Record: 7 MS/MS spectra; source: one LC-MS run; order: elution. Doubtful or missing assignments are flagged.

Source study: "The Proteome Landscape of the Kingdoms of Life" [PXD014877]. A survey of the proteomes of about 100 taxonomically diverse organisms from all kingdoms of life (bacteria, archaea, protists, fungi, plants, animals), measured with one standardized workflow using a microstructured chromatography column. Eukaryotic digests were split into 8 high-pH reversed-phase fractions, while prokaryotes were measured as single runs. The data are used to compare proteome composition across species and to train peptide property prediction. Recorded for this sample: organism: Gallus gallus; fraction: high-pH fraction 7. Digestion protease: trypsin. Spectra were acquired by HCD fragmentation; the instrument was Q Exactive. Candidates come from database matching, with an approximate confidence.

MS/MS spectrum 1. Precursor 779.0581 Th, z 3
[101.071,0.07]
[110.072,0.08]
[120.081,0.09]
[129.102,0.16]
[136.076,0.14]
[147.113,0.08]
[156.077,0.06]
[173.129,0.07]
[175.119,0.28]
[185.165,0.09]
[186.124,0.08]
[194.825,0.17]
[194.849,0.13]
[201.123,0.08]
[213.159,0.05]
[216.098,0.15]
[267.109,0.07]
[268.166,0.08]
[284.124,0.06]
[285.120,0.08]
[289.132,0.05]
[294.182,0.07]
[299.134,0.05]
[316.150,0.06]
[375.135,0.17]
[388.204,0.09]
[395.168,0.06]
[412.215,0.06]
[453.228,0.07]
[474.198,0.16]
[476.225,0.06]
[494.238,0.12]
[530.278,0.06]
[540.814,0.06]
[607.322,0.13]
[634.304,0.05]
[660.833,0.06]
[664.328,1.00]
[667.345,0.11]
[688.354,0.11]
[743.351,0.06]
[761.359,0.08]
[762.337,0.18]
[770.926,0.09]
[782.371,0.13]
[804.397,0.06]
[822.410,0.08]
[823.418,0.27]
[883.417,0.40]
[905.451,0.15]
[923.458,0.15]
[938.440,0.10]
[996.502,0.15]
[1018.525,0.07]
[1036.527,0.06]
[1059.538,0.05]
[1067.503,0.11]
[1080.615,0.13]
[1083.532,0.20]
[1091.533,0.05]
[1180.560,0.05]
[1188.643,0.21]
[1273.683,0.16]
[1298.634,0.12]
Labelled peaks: 101.071 is imm. Q | 110.072 is imm. H | 120.081 is imm. F | 129.102 is y(1)-18 | 147.113 is y(1) | 267.109 is b(2) | 294.182 is y(2) | 395.168 is b(3) | 453.228 is b(8)-18(2+) | 476.225 is b(4)-18 | 494.238 is b(4) | 607.322 is b(5) | 660.833 is b(12)-18(2+) | 667.345 is y(6) | 782.371 is y(7) | 804.397 is b(7)-18 | 822.410 is b(7) | 823.418 is b(7) iso1 | 883.417 is y(8) | 905.451 is b(8)-18 | 923.458 is b(8) | 996.502 is y(9) | 1018.525 is b(9)-18 | 1083.532 is y(10) | 1298.634 is y(12)
Best match: EHQVISQTISQSITDSNTAFK selected as M+1 [high, 99%]

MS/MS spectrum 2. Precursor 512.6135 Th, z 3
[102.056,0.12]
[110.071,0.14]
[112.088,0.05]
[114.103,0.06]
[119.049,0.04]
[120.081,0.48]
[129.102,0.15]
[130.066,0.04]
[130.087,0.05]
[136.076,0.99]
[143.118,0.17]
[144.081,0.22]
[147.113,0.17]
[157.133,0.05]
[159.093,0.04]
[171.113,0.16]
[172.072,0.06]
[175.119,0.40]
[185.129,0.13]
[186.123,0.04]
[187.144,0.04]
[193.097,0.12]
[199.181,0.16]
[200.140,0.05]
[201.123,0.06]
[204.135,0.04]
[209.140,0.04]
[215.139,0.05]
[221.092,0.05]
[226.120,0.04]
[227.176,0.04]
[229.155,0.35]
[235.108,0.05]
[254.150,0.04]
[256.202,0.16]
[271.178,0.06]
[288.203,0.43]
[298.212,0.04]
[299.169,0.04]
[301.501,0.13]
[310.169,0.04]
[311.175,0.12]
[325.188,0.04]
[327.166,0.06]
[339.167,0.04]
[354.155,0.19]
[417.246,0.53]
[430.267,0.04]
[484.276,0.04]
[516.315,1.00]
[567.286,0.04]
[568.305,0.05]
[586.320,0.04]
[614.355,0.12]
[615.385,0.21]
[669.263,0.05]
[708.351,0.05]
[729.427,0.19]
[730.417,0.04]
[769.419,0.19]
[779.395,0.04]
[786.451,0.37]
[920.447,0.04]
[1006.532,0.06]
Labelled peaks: 102.056 is imm. E | 112.088 is imm. R-17 | 136.076 is imm. Y | 143.118 is a(2) | 157.133 is internal LA-28 | 171.113 is b(2) | 172.072 is internal GN | 175.119 is y(1) | 185.129 is internal LA | 193.097 is internal GY-28 | 201.123 is internal SL | 221.092 is internal GY | 271.178 is y(2)-17 | 288.203 is y(2) | 327.166 is b(4)-18 | 417.246 is y(3) | 516.315 is y(4) | 568.305 is b(7)-18 | 586.320 is b(7) | 615.385 is y(5) | 729.427 is y(6) | 769.419 is y(7)-17 | 786.451 is y(7) | 920.447 is b(10) | 1006.532 is y(9)
Best match: LGSSLAGYGNVVELR selected as M+1 [high, 99%]

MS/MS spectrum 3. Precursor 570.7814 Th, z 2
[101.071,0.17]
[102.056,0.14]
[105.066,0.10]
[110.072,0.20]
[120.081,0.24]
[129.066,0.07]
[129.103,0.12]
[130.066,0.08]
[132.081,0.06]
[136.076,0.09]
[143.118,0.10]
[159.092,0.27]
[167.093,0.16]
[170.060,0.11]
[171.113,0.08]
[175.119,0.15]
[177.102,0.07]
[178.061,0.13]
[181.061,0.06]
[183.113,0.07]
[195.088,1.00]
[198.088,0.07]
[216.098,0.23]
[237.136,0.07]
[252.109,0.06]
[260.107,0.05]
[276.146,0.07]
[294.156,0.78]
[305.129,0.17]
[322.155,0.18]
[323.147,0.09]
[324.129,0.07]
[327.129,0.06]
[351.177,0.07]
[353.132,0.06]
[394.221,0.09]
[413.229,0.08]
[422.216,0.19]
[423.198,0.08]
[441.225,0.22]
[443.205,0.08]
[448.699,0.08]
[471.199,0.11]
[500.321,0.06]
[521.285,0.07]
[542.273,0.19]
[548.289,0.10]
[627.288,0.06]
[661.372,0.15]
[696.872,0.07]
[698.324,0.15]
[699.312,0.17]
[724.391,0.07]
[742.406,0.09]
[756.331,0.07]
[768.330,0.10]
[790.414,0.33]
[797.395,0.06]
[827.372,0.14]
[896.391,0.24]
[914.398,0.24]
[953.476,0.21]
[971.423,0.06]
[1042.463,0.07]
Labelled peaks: 102.056 is imm. E | 136.076 is imm. Y | 159.092 is imm. W | 175.119 is y(1) | 322.155 is a(2) | 548.289 is y(4) | 661.372 is y(5) | 790.414 is y(6) | 953.476 is y(7)
Best match: WYELMIER selected as M+1 [fairly high, 95%]

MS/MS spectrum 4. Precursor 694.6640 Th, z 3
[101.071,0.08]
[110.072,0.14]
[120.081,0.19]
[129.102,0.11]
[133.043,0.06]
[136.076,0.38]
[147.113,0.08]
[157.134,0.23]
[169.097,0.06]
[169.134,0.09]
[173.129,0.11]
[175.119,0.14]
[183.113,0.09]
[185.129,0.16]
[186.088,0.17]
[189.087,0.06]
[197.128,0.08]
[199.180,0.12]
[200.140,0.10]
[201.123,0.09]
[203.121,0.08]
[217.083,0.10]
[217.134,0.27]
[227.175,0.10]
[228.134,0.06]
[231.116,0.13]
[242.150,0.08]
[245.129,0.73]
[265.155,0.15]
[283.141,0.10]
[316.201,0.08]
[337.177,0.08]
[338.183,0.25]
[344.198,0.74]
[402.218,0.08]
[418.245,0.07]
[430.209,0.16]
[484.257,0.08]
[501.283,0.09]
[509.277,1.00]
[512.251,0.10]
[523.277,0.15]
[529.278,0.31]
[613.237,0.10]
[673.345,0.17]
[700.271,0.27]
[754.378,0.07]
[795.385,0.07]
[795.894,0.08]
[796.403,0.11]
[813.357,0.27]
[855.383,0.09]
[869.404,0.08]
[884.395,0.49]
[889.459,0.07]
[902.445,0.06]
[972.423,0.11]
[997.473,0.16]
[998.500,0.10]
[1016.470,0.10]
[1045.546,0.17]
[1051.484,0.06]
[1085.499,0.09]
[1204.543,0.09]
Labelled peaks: 133.043 is imm. C(cam) | 136.076 is imm. Y | 157.134 is a(2) | 175.119 is y(1) | 185.129 is b(2) | 186.088 is internal AGG | 283.141 is internal PAGG | 338.183 is y(2) | 512.251 is b(6)-18 | 613.237 is y(4) | 700.271 is y(5) | 813.357 is y(6) | 855.383 is y(16)-17(2+) | 884.395 is y(7) | 972.423 is b(11) | 997.473 is y(8) | 1085.499 is b(12)
Best match: AINGSSPAGGC[Carbamidomethyl]LIALSC[Carbamidomethyl]DYR [fairly high, 90%]

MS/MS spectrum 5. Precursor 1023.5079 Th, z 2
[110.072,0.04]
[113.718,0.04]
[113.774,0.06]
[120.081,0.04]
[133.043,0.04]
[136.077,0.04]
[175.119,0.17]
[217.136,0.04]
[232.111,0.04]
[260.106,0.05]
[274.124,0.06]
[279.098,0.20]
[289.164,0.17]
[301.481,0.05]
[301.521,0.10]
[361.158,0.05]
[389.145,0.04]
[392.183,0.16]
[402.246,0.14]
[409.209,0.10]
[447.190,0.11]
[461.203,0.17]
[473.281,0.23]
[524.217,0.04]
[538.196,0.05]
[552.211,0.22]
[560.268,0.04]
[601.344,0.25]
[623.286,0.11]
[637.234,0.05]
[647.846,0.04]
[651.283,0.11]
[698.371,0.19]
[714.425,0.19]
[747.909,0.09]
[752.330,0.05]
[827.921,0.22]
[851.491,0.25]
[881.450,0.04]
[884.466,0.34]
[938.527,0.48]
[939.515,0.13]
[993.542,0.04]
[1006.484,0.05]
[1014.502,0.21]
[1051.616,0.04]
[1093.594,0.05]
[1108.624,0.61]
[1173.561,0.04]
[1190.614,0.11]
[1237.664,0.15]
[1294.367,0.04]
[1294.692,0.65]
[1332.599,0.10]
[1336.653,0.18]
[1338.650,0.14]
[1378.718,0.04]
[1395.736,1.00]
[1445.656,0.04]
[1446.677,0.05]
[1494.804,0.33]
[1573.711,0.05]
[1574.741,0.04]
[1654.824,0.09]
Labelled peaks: 110.072 is imm. H | 133.043 is imm. C(cam) | 136.077 is imm. Y | 175.119 is y(1) | 232.111 is internal C[Carbamidomethyl]V-28 | 260.106 is internal C[Carbamidomethyl]V | 274.124 is internal LC[Carbamidomethyl] | 279.098 is b(2) | 289.164 is y(2) | 392.183 is b(3) | 402.246 is y(3) | 473.281 is y(4) | 524.217 is a(4) | 552.211 is b(4) | 601.344 is y(5) | 623.286 is a(5) | 647.846 is y(12)(2+) | 651.283 is b(5) | 698.371 is y(13)(2+) | 714.425 is y(6) | 747.909 is y(14)(2+) | 752.330 is b(6) | 827.921 is y(15)(2+) | 851.491 is y(7) | 884.466 is y(16)(2+) | 938.527 is y(8) | 1014.502 is p-18(2+) | 1051.616 is y(9) | 1108.624 is y(10) | 1237.664 is y(11) | 1294.692 is y(12) | 1332.599 is b(12) | 1378.718 is y(13)-17 | 1395.736 is y(13) | 1445.656 is b(13) | 1494.804 is y(14) | 1573.711 is b(14) | 1654.824 is y(15)
Best match: YDLC[Carbamidomethyl]VTGEGLSHLQALNR [high, 99%]

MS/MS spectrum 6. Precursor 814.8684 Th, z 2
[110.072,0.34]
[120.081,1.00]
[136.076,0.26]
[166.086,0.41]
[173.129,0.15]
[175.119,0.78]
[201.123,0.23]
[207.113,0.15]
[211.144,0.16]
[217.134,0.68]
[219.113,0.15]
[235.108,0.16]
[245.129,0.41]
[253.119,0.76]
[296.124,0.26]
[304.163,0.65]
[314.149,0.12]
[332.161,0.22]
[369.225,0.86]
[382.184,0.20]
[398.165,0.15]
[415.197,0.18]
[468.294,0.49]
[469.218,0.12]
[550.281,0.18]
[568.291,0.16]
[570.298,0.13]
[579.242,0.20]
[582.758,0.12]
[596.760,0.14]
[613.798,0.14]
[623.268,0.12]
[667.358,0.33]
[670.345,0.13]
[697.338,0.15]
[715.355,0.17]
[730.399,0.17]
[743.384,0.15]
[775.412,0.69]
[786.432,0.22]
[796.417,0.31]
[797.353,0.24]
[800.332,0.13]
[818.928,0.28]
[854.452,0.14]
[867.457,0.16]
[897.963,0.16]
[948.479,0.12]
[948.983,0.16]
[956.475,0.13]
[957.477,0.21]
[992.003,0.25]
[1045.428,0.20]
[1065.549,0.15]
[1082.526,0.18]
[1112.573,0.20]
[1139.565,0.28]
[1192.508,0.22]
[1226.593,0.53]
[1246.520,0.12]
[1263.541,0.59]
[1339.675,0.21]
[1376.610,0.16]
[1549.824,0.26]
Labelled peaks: 110.072 is imm. H | 120.081 is imm. F | 166.086 is y(1) | 235.108 is y(2)-18 | 253.119 is y(2) | 579.242 is b(6) | 596.760 is b(11)(2+) | 623.268 is b(12)-18(2+) | 1045.428 is b(10) | 1192.508 is b(11) | 1246.520 is b(12)-17 | 1263.541 is b(12) | 1376.610 is b(13)
Best match: GSFTADSHQNFALSF [medium, 75%]

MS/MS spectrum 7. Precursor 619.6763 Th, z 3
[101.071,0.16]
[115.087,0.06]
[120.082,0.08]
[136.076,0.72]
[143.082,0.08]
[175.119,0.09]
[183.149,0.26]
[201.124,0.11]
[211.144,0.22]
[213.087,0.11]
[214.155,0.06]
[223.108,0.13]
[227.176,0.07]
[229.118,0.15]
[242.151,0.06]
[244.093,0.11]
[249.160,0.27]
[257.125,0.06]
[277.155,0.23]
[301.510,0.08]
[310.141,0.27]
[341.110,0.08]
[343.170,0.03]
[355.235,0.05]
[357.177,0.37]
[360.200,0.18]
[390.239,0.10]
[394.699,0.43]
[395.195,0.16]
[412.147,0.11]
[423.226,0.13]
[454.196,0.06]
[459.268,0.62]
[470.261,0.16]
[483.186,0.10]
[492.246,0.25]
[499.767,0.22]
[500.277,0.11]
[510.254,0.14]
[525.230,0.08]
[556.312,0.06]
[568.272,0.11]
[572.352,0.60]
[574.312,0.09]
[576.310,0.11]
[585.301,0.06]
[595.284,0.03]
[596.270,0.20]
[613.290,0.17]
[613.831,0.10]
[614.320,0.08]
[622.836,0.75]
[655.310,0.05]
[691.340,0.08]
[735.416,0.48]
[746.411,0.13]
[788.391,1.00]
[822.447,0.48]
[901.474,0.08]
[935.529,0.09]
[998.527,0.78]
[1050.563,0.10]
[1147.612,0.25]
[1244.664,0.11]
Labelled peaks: 101.071 is imm. Q | 136.076 is imm. Y | 175.119 is y(1) | 201.124 is a(2) | 229.118 is b(2) | 355.235 is internal QLI | 357.177 is b(3) | 390.239 is internal LIY | 394.699 is y(6)(2+) | 423.226 is internal PLPD | 470.261 is b(4) | 499.767 is y(8)(2+) | 556.312 is y(9)(2+) | 576.310 is y(4) | 691.340 is y(5) | 746.411 is b(6) | 788.391 is y(6) | 901.474 is y(7) | 998.527 is y(8)
Best match: LDQLIYIPLPDEK[Carbamidomethyl]SR [low, 50%]; else LDQLIYIPLPDE[Carbamidomethyl]KSR [very low, 25%]